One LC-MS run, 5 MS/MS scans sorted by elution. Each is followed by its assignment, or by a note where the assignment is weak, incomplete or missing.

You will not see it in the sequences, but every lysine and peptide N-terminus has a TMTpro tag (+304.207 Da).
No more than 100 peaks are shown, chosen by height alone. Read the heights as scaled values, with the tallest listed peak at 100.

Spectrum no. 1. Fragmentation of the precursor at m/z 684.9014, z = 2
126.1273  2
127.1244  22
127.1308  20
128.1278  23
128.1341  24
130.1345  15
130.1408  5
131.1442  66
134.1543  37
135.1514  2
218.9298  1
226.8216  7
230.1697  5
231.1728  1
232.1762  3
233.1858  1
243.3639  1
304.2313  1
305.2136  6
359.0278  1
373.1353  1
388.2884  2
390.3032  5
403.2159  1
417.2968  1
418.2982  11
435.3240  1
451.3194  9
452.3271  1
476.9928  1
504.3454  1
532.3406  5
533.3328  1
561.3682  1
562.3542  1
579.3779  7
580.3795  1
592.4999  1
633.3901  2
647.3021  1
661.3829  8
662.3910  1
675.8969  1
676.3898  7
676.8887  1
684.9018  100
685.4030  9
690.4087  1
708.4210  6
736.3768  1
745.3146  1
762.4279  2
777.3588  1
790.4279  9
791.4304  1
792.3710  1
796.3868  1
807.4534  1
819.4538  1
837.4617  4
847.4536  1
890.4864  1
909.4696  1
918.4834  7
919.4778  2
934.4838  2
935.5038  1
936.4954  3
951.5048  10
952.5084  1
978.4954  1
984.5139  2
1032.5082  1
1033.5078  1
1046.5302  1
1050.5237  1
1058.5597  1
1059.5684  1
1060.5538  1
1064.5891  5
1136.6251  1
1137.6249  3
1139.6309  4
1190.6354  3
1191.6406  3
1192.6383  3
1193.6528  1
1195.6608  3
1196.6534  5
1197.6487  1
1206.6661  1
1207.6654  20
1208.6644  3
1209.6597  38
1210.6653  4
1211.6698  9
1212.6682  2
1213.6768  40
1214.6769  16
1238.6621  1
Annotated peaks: y1+ +K at 451.3194 | y3+ +AG at 579.3779 | y4+ +E at 708.4210 | y5+ +E at 837.4617 | y6+ +N at 951.5048 | b1+ +L at 418.2982 | b2+ +N at 532.3406 | b3+ +E at 661.3829 | b4+ +E at 790.4279 | b6+ +AG at 918.4834 | y3-H2O+ at 561.3682 | y3-NH3+ at 562.3542 | y4-H2O+ at 690.4087 | y5-H2O+ at 819.4538 | y6-NH3+ at 934.4838 | a1+ at 390.3032 | a2+ at 504.3454 | a3+ at 633.3901 | a4+ at 762.4279 | a6+ at 890.4864 | prec-H2O++ at 675.8969 | prec-NH3++ at 676.3898 | prec++ at 684.9018 | int(NEE) at 373.1353 | cleaved tag at 305.2136 | reporter at 126.1273 | reporter at 127.1244 | reporter at 127.1308 | reporter at 128.1278 | reporter at 128.1341 | reporter at 130.1345 | reporter at 130.1408 | reporter at 131.1442 | reporter at 134.1543 | reporter at 135.1514 | y1+ 13C at 452.3271 | y3+ 13C at 580.3795 | b3+ 13C at 662.3910 | prec-NH3++ 13C at 676.8887 | prec++ 13C at 685.4030 | b4+ 13C at 791.4304 | y6+ 13C at 952.5084
Candidate: LNEEAGK 30%

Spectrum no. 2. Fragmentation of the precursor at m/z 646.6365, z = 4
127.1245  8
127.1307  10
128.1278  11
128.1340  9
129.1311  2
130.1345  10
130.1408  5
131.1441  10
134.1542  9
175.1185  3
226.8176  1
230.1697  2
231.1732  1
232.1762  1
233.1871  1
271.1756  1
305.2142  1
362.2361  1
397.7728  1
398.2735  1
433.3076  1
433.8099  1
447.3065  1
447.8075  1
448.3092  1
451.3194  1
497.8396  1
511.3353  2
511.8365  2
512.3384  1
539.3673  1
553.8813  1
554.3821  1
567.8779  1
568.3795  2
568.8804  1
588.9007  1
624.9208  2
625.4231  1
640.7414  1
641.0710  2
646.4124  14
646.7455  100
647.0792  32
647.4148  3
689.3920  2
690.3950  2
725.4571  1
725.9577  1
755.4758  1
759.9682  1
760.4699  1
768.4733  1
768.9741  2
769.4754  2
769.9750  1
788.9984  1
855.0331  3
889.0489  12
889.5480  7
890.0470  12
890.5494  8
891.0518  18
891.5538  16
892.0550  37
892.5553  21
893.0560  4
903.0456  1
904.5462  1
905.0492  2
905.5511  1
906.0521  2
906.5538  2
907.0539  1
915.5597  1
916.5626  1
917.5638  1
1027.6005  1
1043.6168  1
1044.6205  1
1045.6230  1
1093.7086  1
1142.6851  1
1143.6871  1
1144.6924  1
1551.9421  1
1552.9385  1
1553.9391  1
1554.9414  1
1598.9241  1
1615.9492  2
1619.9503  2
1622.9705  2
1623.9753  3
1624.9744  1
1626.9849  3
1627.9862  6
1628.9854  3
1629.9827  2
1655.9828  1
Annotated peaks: nothing assigned
Candidate: none found

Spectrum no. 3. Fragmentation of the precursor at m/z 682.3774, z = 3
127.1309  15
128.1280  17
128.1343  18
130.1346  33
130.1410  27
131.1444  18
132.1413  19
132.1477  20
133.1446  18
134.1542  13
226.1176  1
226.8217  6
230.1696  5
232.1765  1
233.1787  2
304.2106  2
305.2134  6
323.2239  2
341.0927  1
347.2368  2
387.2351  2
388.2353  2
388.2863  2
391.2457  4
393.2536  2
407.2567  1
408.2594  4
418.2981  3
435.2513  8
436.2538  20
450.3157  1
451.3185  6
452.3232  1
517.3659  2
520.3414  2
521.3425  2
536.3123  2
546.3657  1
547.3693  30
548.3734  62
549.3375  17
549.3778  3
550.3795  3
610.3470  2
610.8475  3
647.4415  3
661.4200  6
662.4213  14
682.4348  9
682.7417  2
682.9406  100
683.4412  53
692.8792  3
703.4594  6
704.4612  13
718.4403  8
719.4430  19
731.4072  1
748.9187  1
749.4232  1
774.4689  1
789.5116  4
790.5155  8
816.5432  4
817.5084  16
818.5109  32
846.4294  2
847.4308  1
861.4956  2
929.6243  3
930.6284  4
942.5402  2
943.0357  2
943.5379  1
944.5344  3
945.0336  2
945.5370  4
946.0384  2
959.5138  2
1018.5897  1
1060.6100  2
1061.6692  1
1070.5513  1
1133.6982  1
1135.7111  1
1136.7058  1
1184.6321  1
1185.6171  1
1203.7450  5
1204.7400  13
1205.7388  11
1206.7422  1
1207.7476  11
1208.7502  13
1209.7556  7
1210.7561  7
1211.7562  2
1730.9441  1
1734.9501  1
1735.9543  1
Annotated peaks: y6+ at 731.4072 | y7+ +D at 846.4294 | y8+ +L at 959.5138 | y10+ +PQ at 1184.6321 | b1+ +I at 418.2981 | b2+ +V at 517.3659 | b4+ +EQ at 774.4689 | b5+ +S at 861.4956 | y9-NH3+ at 1070.5513 | cleaved tag at 305.2134 | reporter at 127.1309 | reporter at 128.1280 | reporter at 128.1343 | reporter at 130.1346 | reporter at 130.1410 | reporter at 131.1444 | reporter at 132.1413 | reporter at 132.1477 | reporter at 133.1446 | reporter at 134.1542 | y7+ 13C at 847.4308
Candidate: IVEQSPQLDELNSLR 85%
Mods: only the fixed ones
Chemical formula: C82[13C]7H150N22[15N]2O30

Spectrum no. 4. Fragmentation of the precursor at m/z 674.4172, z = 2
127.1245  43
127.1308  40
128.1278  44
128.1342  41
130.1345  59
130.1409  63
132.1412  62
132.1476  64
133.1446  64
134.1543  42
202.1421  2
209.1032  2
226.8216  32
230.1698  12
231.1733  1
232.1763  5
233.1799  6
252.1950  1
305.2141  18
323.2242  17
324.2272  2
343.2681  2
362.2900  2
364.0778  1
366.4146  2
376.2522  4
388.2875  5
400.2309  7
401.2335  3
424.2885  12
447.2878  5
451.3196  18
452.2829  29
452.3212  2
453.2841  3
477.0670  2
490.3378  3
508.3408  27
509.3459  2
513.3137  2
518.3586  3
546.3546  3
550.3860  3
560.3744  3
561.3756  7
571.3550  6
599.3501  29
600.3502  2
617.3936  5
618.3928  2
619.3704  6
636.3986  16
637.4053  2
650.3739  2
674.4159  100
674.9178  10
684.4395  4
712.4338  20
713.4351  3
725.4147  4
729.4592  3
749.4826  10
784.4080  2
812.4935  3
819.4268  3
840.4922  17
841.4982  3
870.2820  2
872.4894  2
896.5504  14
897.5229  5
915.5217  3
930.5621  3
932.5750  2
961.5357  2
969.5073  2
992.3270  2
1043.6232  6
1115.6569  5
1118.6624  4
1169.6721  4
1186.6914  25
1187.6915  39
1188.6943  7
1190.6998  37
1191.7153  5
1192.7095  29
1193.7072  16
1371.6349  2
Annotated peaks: nothing assigned
Candidate: no peptide assigned

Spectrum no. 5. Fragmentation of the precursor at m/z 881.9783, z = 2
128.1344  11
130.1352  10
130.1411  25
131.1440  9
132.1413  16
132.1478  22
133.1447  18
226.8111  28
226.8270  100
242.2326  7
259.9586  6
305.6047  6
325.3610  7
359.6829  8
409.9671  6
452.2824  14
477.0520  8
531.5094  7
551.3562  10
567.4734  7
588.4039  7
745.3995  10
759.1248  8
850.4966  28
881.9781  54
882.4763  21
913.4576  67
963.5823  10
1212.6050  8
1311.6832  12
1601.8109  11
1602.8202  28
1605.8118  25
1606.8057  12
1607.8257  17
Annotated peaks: y7+ at 913.4576 | y10+ +IAD at 1212.6050 | y11+ +V at 1311.6832 | b1+ +F at 452.2824 | b2+ +V at 551.3562 | b5+ +IAD at 850.4966 | b6+ +L at 963.5823 | prec++ at 881.9781 | reporter at 128.1344 | reporter at 130.1352 | reporter at 130.1411 | reporter at 131.1440 | reporter at 132.1413 | reporter at 132.1478 | reporter at 133.1447 | prec++ 13C at 882.4763
Candidate: FVIADLPFMSYR 75%

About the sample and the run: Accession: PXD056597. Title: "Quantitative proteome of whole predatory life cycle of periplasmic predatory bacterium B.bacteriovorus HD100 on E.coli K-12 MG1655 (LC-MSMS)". The sample derives from Bdellovibrio bacteriovorus HD100. Recorded for this sample: strain: HD100 and K-12 MG1655; material: cell pellet; genotype: wild type; medium: Ca/HEPES buffer. Proteolysis was carried out with trypsin. The peptides were measured on Orbitrap Fusion Lumos.